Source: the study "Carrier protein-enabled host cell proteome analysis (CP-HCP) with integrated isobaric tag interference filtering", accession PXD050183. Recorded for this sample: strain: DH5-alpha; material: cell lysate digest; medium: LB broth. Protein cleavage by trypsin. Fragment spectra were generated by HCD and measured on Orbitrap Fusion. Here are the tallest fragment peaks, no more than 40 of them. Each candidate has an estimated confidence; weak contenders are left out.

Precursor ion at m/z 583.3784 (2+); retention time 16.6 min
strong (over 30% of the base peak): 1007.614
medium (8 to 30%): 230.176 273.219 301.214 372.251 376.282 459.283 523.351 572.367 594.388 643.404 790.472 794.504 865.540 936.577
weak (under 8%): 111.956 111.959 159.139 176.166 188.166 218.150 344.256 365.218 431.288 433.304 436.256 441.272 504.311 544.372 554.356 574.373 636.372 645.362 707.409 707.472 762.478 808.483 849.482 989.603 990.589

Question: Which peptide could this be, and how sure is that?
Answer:
#1 (tmt)-AASIAFK(tmt) (near certain)

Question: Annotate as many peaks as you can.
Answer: 376.282 [y1]; 523.351 [y2]; 594.388 [y3]; 707.472 [y4]; 794.504 [y5]; 865.540 [y6]; 301.214 [b1]; 372.251 [b2]; 459.283 [b3]; 572.367 [b4]; 643.404 [b5]; 790.472 [b6]; 441.272 [b3-18]; 554.356 [b4-18]; 273.219 [a1]; 344.256 [a2]; 431.288 [a3]; 544.372 [a4]; 762.478 [a6]; 574.373 [precursor-18^2]

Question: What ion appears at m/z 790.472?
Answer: The identity of the m/z 790.472 peak is b6: the first 6 residues (AASIAF), charge 1+.

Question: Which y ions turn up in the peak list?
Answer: y1, y2, y3, y4, y5 and y6.

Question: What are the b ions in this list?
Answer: b1, b2, b3, b4, b5 and b6.

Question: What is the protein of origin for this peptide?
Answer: Elongation factor G (fusA, P0A6N0), residues 596 to 602.